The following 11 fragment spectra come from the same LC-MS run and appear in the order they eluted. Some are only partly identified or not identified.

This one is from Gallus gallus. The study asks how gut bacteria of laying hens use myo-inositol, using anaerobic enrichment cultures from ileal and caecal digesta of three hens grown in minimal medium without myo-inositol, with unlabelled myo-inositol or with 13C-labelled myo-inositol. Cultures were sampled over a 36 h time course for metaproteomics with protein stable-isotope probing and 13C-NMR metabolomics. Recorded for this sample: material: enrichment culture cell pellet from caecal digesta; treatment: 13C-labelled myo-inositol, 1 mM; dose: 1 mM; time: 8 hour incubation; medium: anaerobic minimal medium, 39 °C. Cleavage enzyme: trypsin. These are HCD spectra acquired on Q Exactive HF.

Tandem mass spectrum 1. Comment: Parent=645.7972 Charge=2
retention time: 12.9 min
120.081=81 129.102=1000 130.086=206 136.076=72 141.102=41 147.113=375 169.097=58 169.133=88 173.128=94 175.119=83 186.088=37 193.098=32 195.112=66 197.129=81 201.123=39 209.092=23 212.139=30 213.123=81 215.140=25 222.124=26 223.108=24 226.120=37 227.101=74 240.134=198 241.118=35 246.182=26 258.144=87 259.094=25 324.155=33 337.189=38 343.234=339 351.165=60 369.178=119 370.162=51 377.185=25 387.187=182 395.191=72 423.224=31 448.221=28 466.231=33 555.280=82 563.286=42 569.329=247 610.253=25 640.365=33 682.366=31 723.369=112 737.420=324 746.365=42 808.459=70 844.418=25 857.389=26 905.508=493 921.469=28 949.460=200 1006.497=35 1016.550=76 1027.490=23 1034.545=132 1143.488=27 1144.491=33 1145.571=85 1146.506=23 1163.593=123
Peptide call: none found

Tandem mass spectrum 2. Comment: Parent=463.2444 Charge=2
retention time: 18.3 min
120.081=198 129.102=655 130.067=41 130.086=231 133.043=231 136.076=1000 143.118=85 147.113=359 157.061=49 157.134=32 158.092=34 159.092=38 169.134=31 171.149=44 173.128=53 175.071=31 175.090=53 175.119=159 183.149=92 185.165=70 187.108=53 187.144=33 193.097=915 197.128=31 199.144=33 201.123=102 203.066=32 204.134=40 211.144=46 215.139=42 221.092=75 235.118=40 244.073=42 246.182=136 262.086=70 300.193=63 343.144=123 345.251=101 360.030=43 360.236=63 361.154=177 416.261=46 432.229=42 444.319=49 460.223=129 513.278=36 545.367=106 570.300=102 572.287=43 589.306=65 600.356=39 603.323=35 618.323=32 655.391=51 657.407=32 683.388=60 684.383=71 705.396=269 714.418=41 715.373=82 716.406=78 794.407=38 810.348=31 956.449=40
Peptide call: GYC[Carbamidomethyl]TVVVK
Estimated probability: 0.95
Precursor mass error: +0.4 ppm; Backbone bonds with an ion: 6 of 7; Order not fixed by the main ion series: G1-Y2
Fragment annotation: 147.113 = y1 | 246.182 = y2 | 345.251 = y3 | 444.319 = y4 | 545.367 = y5 | 705.396 = y6 | 221.092 = b2 | 129.102 = y1-H2O | 130.086 = y1-NH3 | 193.097 = a2 | 171.149 = internal-VV-CO | 173.128 = internal-TV-CO | 199.144 = internal-VV | 201.123 = internal-TV | 262.086 = internal-C[Carbamidomethyl]T | 300.193 = internal-TVV | 343.144 = internal-C[Carbamidomethyl]TV-H2O | 361.154 = internal-C[Carbamidomethyl]TV | 460.223 = internal-C[Carbamidomethyl]TVV | 133.043 = immonium C(cam) | 136.076 = immonium Y

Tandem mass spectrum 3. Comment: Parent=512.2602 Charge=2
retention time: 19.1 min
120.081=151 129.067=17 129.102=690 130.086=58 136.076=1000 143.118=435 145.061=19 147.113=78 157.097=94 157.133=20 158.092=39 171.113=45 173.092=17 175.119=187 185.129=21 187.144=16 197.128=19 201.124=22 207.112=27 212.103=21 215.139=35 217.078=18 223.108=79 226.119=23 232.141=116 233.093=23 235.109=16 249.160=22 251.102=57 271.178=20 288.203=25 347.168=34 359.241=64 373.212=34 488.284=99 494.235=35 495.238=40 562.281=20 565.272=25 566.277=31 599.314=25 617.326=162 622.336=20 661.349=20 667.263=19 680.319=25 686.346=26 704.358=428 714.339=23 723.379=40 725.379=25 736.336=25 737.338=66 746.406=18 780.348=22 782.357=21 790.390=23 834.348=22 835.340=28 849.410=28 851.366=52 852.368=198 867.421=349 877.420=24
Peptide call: GVYSEEALR
Estimated probability: 0.99
Precursor mass error: +2.5 ppm; Backbone bonds with an ion: 7 of 8; Order not fixed by the main ion series: G1-V2
Fragment annotation: 175.119 = y1 | 288.203 = y2 | 359.241 = y3 | 488.284 = y4 | 617.326 = y5 | 704.358 = y6 | 867.421 = y7 | 157.097 = b2 | 158.092 = y1-NH3 | 271.178 = y2-NH3 | 599.314 = y5-H2O | 686.346 = y6-H2O | 129.102 = a2 | 157.133 = internal-AL-CO | 185.129 = internal-AL | 223.108 = internal-YS-CO | 233.093 = internal-YS-H2O | 251.102 = internal-YS | 136.076 = immonium Y

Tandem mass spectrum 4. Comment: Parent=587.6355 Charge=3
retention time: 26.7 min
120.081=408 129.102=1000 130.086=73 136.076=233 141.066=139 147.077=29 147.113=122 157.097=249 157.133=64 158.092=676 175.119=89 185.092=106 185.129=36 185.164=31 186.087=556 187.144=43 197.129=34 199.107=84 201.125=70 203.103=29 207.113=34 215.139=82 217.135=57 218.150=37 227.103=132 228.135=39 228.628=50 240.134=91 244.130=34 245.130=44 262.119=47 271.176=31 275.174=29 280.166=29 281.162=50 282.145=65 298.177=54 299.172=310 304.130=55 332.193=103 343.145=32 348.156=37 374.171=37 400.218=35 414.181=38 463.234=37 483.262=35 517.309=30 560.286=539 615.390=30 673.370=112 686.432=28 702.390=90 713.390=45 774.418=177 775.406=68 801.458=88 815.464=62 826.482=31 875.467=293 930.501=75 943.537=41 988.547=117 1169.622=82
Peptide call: GVSSFNPEQEAQALRK
Estimated probability: 0.95
Precursor mass error: -0.4 ppm; Backbone bonds with an ion: 8 of 15; Order not fixed by the main ion series: G1-V2, S4-N6, P7-E8, Q12-R15
Fragment annotation: 147.113 = y1 | 615.390 = y5 | 686.432 = y6 | 815.464 = y7 | 943.537 = y8 | 1169.622 = y10 | 157.097 = b2 | 244.130 = b3 | 130.086 = y1-NH3 | 129.102 = a2 | 120.081 = immonium F

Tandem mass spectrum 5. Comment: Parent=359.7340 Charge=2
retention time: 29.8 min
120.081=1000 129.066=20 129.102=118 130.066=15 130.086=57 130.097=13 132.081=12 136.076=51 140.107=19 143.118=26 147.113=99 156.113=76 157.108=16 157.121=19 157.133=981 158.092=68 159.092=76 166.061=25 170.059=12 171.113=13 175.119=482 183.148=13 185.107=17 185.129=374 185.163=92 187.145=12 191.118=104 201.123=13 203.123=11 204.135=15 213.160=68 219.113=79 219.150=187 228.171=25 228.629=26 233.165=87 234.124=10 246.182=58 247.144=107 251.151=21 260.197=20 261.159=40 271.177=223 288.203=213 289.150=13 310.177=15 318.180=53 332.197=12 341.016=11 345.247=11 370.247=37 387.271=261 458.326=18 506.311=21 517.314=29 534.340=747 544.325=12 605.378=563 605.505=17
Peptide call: unidentified

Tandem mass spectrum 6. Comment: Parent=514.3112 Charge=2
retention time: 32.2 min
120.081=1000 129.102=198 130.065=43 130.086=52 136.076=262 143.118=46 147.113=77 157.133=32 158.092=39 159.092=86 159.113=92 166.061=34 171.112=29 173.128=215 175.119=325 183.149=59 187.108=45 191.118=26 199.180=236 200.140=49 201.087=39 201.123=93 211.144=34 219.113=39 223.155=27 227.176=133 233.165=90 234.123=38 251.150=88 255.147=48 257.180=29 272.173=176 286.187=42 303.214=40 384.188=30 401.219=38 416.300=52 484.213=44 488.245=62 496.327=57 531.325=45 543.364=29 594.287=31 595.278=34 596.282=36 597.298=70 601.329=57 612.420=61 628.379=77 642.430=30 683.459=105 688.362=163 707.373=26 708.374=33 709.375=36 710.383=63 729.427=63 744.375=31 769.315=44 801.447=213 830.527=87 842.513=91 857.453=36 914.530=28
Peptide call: LLLSLSPER
Estimated probability: 0.99
Precursor mass error: +0.5 ppm; Backbone bonds with an ion: 7 of 8; Order not fixed by the main ion series: P7-E8
Fragment annotation: 175.119 = y1 | 401.219 = y3 | 488.245 = y4 | 601.329 = y5 | 688.362 = y6 | 801.447 = y7 | 914.530 = y8 | 227.176 = b2 | 158.092 = y1-NH3 | 384.188 = y3-NH3 | 199.180 = a2
Apparently also in the isolation window: LHDDLIFAVPLKR (3+), giving 251.150 = b2 | 303.214 = y2 | 416.300 = y3 | 594.287 = b5 | 612.420 = y5 | 683.459 = y6 | 707.373 = b6 | 830.527 = y7

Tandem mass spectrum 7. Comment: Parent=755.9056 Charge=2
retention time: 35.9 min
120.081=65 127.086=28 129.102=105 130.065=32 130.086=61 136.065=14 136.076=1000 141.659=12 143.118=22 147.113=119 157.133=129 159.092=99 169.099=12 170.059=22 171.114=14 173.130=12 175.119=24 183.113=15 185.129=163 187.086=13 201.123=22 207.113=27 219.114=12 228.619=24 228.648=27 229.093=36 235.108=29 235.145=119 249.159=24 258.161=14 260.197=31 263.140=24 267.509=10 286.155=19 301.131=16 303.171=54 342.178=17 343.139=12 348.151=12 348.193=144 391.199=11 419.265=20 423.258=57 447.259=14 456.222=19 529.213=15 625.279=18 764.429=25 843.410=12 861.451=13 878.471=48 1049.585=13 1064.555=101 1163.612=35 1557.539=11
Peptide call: LAYVWNNNIYIK
Estimated probability: 0.99
Precursor mass error: -0.9 ppm; Backbone bonds with an ion: 8 of 11; Order not fixed by the main ion series: L1-A2, N7-I9
Fragment annotation: 147.113 = y1 | 260.197 = y2 | 423.258 = y3 | 764.429 = y6 | 878.471 = y7 | 1064.555 = y8 | 1163.612 = y9 | 185.129 = b2 | 348.193 = b3 | 447.259 = b4 | 129.102 = y1-H2O | 130.086 = y1-NH3 | 861.451 = y7-NH3 | 843.410 = b7-H2O | 157.133 = a2 | 419.265 = a4 | 207.113 = internal-AY-CO | 229.093 = internal-NN | 235.108 = internal-AY | 235.145 = internal-YV-CO | 258.161 = internal-VW-CO | 263.140 = internal-YV | 286.155 = internal-VW | 301.131 = internal-WN | 342.178 = internal-NNI | 391.199 = internal-NIY | 456.222 = internal-NNNI | 529.213 = internal-WNNN | 136.076 = immonium Y | 159.092 = immonium W

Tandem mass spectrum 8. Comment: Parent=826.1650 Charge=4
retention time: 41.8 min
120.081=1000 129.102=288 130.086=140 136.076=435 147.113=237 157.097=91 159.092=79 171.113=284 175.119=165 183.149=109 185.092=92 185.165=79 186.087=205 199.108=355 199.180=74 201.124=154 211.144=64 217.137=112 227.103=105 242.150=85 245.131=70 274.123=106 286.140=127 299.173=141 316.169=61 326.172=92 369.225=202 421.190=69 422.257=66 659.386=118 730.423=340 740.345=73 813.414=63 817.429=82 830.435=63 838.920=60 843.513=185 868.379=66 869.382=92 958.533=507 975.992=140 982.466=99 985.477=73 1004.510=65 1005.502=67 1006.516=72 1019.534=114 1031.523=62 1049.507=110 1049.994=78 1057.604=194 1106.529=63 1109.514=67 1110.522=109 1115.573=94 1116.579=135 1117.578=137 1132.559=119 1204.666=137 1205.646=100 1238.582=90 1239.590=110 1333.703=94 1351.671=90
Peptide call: none found

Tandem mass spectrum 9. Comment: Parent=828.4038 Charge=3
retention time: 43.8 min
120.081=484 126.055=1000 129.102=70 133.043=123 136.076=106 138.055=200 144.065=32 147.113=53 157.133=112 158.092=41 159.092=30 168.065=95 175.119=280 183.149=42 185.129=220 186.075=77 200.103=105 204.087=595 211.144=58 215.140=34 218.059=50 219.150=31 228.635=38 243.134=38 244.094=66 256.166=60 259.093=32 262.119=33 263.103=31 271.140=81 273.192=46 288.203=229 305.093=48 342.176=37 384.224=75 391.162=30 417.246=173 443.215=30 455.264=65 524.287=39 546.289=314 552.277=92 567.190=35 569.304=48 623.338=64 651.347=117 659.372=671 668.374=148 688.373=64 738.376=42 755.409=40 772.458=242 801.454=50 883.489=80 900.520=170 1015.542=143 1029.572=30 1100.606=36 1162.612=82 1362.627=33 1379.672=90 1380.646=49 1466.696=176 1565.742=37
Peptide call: unknown

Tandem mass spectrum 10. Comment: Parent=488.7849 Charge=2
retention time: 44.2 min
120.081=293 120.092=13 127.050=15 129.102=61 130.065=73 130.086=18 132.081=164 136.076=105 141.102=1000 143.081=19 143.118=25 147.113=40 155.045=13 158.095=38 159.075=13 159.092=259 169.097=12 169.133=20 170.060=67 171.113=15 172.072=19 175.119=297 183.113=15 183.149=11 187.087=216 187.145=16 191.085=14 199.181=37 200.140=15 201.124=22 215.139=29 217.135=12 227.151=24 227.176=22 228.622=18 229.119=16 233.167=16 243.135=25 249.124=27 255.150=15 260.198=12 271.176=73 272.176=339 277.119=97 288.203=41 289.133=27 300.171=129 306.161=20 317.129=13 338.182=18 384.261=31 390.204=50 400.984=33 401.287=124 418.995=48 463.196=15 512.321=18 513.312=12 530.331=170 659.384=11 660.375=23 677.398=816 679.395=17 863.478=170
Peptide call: LFEWILR
Estimated probability: 0.75
Other candidates: none of these, 0.25
Fragment annotation: 175.119 = y1 | 288.203 = y2 | 401.287 = y3 | 863.478 = y6 | 390.204 = b3 | 158.095 = y1-NH3 | 271.176 = y2-NH3 | 384.261 = y3-NH3 | 233.167 = a2 | 463.196 = internal-FEW | 120.081 = immonium F | 159.092 = immonium W

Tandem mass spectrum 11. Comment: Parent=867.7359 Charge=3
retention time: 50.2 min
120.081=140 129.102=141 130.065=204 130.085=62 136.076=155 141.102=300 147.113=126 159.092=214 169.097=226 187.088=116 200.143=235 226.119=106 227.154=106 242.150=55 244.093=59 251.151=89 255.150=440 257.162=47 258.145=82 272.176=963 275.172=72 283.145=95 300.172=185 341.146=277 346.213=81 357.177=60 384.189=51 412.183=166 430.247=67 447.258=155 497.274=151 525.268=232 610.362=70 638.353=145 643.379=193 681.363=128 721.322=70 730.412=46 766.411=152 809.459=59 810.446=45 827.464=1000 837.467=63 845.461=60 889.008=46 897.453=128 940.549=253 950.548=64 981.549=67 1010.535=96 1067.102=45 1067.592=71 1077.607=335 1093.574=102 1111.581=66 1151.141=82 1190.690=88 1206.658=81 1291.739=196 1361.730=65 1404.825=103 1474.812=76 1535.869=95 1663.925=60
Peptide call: not identified
A peptide near this m/z would explain some peaks: WLPAGDALLQMITIHLPSPVTAQK (3+), giving 147.113 = y1 | 275.172 = y2 | 300.172 = b2 | 447.258 = y4 | 643.379 = y6 | 730.412 = y7 | 827.464 = y8 | 940.549 = y9 | 1077.607 = y10 | 1190.690 = y11 | 1291.739 = y12 | 1404.825 = y13 | 1535.869 = y14 | 1663.925 = y15